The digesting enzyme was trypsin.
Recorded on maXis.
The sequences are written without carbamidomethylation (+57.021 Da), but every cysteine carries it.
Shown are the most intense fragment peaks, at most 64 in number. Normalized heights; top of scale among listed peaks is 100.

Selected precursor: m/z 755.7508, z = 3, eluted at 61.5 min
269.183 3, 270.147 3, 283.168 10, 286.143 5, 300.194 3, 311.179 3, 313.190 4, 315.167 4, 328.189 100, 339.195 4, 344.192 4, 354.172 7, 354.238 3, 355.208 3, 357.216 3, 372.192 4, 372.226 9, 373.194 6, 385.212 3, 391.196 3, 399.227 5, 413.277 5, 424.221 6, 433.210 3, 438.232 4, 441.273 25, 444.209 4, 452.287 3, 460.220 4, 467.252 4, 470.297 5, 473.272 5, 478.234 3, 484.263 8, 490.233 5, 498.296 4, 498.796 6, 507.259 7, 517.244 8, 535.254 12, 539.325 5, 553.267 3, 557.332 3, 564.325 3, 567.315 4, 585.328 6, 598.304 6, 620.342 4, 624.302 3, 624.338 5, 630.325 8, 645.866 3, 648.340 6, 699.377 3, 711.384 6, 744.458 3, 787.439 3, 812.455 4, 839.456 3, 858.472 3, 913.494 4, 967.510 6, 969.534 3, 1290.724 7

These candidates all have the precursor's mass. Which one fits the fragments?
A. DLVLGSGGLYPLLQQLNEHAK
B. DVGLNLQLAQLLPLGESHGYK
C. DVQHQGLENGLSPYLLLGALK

A fits best.

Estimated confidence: 99%
Matched peaks: b3 (328.189), b4 (441.273), y11 (1290.724), y8 (967.510), y6 (711.384), b6 (585.328), y5 (598.304), a5 (470.297), a4 (413.277), b7-H2O (624.338), b5 (498.296), b9 (812.455), int(LGSG) (315.167), b6-H2O (567.315), int(PLLQ) (452.287), y18^2+ (969.534), a6 (557.332), int(VLGS) (357.216), a3 (300.194), y11^2+ (645.866), y3 (355.208), b8 (699.377)